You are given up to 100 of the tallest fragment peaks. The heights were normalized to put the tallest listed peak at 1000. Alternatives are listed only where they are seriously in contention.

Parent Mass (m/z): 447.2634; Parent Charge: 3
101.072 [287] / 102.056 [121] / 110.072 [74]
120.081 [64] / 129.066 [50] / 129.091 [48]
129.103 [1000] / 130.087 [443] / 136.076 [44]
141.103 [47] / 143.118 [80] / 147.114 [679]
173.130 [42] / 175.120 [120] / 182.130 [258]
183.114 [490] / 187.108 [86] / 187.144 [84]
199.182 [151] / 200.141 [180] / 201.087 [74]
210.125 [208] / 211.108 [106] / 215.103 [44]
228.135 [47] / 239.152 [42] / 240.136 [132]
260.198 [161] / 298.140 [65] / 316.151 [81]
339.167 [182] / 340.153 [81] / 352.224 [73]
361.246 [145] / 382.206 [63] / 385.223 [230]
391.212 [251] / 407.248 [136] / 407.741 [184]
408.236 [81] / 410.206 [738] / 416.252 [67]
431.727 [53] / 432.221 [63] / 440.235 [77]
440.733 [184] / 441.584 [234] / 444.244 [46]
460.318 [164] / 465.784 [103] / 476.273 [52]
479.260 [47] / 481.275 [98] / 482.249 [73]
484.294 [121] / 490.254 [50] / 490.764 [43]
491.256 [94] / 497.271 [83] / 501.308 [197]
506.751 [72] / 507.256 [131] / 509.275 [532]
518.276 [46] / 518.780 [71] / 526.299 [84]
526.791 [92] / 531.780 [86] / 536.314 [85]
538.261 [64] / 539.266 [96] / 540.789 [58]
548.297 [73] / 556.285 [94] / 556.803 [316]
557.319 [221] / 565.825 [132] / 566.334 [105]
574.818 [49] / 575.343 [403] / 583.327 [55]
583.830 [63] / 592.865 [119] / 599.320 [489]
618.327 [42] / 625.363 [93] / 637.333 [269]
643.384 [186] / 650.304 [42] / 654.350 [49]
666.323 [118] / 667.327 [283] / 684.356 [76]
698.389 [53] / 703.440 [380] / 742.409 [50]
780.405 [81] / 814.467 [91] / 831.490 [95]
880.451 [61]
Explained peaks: 147.11 y1 +K, 260.20 y2 +I, 361.25 y3 +T, 460.32 y4 +V, 575.34 y5 +D, 703.44 y6 +K, 352.22 y6++, 831.49 y7 +Q, 416.25 y7++, 465.78 y8++ +V, 501.31 y9++ +A, 228.14 b2 +QV, 339.17 b3 +E[Dehydrated], 410.21 b4 +A, 509.28 b5 +V, 637.33 b6 +Q, 880.45 b8 +KD, 440.73 b8++, 540.79 b10++ +VT, 129.10 y1-H2O, 130.09 y1-NH3, 814.47 y7-NH3, 407.25 y7-H2O++, 407.74 y7-NH3++, 210.13 b2-H2O, 211.11 b2-NH3, 491.26 b5-H2O, 431.73 b8-H2O++, 432.22 b8-NH3++, 531.78 b10-H2O++, 101.07 a1, 200.14 a2, 441.58 prec-NH3+++, 187.11 internal-DV-CO, 215.10 internal-DV, 298.14 internal-DVT-H2O, 316.15 internal-DVT, 444.24 internal-KDVT
Best match: QVE[Dehydrated]AVQKDVTIK (confidence 90%)
PTMs: dehydration on E3; Molecular formula: C59H102N16O19; Precursor mass error: +13.2 ppm; Explained intensity: 54%; Backbone bonds with an ion: 10 of 11; Source protein: Glutaredoxin-related protein (DEACI_1336, A0A8S0W7Q1); Observed mass: 1338.768 Da; Stretches of unproven order: Q1-V2

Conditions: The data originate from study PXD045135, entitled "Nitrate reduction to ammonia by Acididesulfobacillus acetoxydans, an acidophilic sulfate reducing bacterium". The material is from Acididesulfobacillus acetoxydans. Proteins were subjected to digestion with trypsin. Instrument and fragmentation method: Orbitrap Exploris 480, HCD.